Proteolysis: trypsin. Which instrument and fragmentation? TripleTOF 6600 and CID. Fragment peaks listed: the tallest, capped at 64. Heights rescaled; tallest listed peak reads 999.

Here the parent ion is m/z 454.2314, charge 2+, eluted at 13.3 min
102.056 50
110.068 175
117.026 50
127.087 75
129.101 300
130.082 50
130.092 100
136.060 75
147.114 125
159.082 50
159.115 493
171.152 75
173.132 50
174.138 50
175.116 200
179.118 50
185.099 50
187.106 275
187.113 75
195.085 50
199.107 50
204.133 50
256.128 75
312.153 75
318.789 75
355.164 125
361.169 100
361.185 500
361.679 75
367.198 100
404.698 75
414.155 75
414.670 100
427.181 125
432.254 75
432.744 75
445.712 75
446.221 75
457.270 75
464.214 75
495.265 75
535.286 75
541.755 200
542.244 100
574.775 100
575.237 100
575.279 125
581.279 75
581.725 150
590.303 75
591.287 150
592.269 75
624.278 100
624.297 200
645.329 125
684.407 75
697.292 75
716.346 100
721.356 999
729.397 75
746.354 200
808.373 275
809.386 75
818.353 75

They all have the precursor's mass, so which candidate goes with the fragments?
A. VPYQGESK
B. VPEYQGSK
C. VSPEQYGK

Choose C, VSPEQYGK. The counts of b and y ions that match are 3 for A, 3 for B and 10 for C.

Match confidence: 0.99
Ions assigned: {"147.114": "y1", "204.133": "y2", "367.198": "y3", "495.265": "y4", "624.297": "y5", "721.356": "y6", "361.185": "y6++", "808.373": "y7", "404.698": "y7++", "187.106": "b2", "129.101": "y1-H2O", "159.115": "a2", "445.712": "parent-NH3++", "355.164": "internal-PEQ", "102.056": "E immonium"}